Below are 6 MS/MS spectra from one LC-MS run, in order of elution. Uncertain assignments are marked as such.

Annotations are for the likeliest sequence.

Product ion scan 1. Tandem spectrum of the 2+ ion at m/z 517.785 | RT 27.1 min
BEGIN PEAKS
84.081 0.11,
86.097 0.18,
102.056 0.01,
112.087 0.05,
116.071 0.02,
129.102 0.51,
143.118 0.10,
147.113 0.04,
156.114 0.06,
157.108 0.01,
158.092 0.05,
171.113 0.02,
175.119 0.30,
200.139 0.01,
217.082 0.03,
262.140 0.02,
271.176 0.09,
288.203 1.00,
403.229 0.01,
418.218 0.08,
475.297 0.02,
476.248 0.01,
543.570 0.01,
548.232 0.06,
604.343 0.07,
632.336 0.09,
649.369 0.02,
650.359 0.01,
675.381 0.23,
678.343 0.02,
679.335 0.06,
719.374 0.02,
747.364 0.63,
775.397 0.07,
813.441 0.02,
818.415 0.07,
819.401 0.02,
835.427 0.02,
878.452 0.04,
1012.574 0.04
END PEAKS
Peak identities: y1 +R at 175.119, y2 +L at 288.203, y3 +D at 403.229, y7 at 835.427, y7^2 at 418.218, b2 +AK at 200.139, b6 at 632.336, b7 +D at 747.364, y1-18 at 157.108, y1-17 at 158.092, y2-17 at 271.176, a6 at 604.343, a7 at 719.374, internal-PALE(na)D at 548.232, K-17 immonium at 84.081, L/I immonium at 86.097, R-17 immonium at 112.087
Plausible peptides: {"AKPALEDLR + a sodium ion in place of a proton (+21.982 Da) (site open)": 0.90}

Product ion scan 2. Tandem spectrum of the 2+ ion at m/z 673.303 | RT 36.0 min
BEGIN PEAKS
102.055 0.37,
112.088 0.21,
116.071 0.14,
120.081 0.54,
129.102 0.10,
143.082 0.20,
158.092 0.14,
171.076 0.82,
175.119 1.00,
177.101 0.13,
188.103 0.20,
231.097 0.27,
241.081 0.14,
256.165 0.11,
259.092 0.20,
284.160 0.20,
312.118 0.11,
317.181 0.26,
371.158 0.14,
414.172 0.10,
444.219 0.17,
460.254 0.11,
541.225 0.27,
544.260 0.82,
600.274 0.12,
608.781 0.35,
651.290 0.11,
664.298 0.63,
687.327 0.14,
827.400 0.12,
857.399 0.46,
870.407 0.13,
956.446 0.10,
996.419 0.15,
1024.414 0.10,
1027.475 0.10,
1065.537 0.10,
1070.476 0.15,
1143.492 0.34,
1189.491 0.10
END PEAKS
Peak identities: none made
Plausible peptides: no peptide assigned

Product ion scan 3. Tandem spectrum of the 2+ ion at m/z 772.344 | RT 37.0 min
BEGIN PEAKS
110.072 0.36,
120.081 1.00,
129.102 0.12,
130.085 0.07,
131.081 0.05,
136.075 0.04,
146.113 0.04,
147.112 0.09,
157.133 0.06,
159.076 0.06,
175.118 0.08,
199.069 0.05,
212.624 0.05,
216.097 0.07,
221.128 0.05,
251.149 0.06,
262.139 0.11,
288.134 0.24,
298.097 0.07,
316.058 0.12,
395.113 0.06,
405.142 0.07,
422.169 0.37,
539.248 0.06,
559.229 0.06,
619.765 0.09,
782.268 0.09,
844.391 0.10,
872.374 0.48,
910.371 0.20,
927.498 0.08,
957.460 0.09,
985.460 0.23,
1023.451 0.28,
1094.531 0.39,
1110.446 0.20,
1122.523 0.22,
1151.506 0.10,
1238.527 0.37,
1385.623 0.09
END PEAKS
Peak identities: y1 +K at 147.112, y2 +D at 262.139, y3 +C(cam) at 422.169, y4 +H at 559.229, y7 +SE(na)L at 910.371, y8 +L at 1023.451, y9 +Q at 1151.506, y10 +S at 1238.527, y10^2 at 619.765, y11 +F at 1385.623, b2 +GT at 159.076, b8 at 872.374, b9 +L at 985.460, b10 +H at 1122.523, y1-18 at 129.102, y1-17 at 130.085, y3-17 at 405.142, b3-18 at 288.134, a2 at 131.081, a9 at 957.460, internal-SQ at 216.097, internal-LH at 251.149, internal-HC(cam) at 298.097, H immonium at 110.072, F immonium at 120.081
Plausible peptides: {"GTFSQLSELHC(cam)DK plus a sodium ion in place of a proton (+21.982 Da), site not determined": 0.90}

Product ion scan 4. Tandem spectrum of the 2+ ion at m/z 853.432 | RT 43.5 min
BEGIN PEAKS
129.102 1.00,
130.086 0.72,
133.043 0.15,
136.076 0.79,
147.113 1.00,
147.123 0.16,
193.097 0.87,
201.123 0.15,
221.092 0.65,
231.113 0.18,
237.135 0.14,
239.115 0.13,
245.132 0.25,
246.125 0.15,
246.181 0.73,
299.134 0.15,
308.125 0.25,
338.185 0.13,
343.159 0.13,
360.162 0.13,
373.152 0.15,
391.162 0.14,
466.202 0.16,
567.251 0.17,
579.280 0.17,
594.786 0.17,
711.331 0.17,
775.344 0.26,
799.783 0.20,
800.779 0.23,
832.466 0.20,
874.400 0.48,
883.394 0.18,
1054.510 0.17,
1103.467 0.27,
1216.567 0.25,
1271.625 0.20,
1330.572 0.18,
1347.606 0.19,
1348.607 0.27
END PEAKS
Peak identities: y1 +K at 147.113, y2 +V at 246.181, y7 at 832.466, b2 +GY at 221.092, b3 +S at 308.125, b7 at 775.344, b8 +V at 874.400, b10 +ND at 1103.467, b11 +L at 1216.567, b12 +M at 1347.606, y1-18 at 129.102, y1-17 at 130.086, b4-18 at 391.162, b12-17 at 1330.572, a2 at 193.097, internal-HV at 237.135, internal-TH at 239.115, internal-LM at 245.132, internal-THV at 338.185, internal-DLM at 360.162, Y immonium at 136.076, b12 13C at 1348.607
Plausible peptides: {"GYSTQTHVNDLMLVK": 0.99}
Calculated monoisotopic mass: 1704.8505 Da

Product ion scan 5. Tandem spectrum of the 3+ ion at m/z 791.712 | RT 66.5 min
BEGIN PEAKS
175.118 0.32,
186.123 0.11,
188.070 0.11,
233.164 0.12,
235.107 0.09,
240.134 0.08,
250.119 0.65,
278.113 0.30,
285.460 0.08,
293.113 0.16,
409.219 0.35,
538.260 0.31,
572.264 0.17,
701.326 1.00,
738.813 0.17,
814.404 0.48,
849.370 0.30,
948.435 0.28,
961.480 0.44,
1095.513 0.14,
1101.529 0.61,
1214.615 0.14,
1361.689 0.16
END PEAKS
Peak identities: y1 +R at 175.118, y3 +YA at 409.219, y4 +E at 538.260, y5 +Y at 701.326, y6 +L at 814.404, y7 +F at 961.480, b2 +NY at 278.113, b7 at 849.370, b8 +V at 948.435, b9 +F at 1095.513, y9-64 at 1101.529, y10-64 at 1214.615, y11-64 at 1361.689, a2 at 250.119, internal-YA at 235.107, internal-YE at 293.113
Plausible peptides: {"NYAEAK(cam)DVFLGM(ox)FLYEYAR": 0.70, "other": 0.30}

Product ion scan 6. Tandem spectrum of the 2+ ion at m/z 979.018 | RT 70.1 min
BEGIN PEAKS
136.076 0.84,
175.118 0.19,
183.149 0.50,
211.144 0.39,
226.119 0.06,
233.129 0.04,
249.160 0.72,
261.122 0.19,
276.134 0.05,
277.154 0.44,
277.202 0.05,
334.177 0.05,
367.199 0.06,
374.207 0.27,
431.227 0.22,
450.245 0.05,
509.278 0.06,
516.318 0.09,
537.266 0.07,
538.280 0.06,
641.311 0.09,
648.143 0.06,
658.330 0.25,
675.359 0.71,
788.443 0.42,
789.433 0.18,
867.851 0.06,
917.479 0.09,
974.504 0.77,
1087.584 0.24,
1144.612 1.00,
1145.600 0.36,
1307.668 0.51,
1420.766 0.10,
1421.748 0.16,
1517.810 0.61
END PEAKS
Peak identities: y1 +R at 175.118, y4 +GFA at 450.245, y6 +PQ at 675.359, y7 +L at 788.443, y8 +E at 917.479, y9 +G at 974.504, y10 +L at 1087.584, y11 +G at 1144.612, y12 +Y at 1307.668, y13 +L at 1420.766, y14 +P at 1517.810, b2 +YL at 277.154, b4 +YP at 537.266, y6-17 at 658.330, a2 at 249.160, a4 at 509.278, internal-PL-28 at 183.149, internal-PL at 211.144, internal-PQ at 226.119, internal-YP-28 at 233.129, internal-YP at 261.122, internal-GFA at 276.134, internal-LYG at 334.177, internal-LYP at 374.207, internal-PLYG at 431.227, Y immonium at 136.076
Plausible peptides: {"YLYPLYGLGELPQGFAR": 0.99}
Calculated monoisotopic mass: 1956.0145 Da

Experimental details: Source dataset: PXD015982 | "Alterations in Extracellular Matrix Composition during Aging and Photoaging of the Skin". Sample from Homo sapiens. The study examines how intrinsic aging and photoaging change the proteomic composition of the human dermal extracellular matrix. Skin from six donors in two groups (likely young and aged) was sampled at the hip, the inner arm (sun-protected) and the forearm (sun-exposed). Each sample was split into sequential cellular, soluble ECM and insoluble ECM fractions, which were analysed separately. Recorded for this sample: material: skin, inner arm (sun-protected); extract: cellular fraction (NaCl/CHAPS). The peptides result from digestion with trypsin. MS/MS acquired on LTQ Orbitrap Velos.